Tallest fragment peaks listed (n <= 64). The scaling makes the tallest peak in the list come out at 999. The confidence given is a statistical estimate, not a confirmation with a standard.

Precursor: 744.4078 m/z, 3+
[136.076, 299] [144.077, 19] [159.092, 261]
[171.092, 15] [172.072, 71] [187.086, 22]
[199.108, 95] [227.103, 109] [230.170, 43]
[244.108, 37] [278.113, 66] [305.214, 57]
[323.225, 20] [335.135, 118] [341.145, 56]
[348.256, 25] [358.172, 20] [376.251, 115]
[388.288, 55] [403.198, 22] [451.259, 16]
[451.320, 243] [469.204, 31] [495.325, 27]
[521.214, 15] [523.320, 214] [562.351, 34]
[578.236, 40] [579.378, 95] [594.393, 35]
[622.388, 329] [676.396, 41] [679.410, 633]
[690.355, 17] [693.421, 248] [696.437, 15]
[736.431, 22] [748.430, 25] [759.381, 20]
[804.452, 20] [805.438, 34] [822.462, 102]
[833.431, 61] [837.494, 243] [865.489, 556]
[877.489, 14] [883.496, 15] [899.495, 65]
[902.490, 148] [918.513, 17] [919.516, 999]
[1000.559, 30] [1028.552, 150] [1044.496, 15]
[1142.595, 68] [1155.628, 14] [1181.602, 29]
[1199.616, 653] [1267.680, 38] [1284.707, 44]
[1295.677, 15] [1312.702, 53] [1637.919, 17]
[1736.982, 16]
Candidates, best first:
* [TMTpro]-AFVGWYNGLPENQK[TMTpro]: confident, 99%
Modified residues: a TMTpro tag on the N-terminus and a TMTpro tag on K14; Calculated monoisotopic mass: 2230.2032 Da; Bonds covered: 13 of 13; Source protein: NADPH:adrenodoxin oxidoreductase, mitochondrial (Fdxr, P56522); Measured neutral mass: 2230.202 Da; Residues the ladder does not order: none
Annotated peaks:
451.320  y1 +K[TMTpro]
579.378  y2 +Q
693.421  y3 +N
822.462  y4 +E
919.516  y5 +P
376.251  b1 +[TMTpro]-A
523.320  b2 +F
622.388  b3 +V
679.410  b4 +G
865.489  b5 +W
1028.552  b6 +Y
1142.595  b7 +N
1199.616  b8 +G
1312.702  b9 +L
562.351  y2-NH3
676.396  y3-NH3
804.452  y4-H2O
805.438  y4-NH3
902.490  y5-NH3
451.259  y5-H2O++
1181.602  b8-H2O
1295.677  b9-NH3
348.256  a1
495.325  a2
594.393  a3
837.494  a5
1000.559  a6
1284.707  a9
144.077  internal-NG-CO
172.072  internal-NG
199.108  internal-PE-CO
227.103  internal-PE
244.108  internal-GW
278.113  internal-YN
335.135  internal-YNG
341.145  internal-PEN
469.204  internal-PENQ
521.214  internal-GWYN
136.076  imm. Y
159.092  imm. W
305.214  tag ion

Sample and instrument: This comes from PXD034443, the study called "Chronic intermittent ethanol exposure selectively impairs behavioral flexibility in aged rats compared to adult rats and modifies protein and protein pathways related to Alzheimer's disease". The sample was obtained from Rattus norvegicus. The sample: material: hippocampus; time: young adult (8 weeks old at start); tmt mix: ethanol gavage and water gavage rats; fraction: 15. Cleavage enzyme: trypsin. Measured on Q Exactive HF.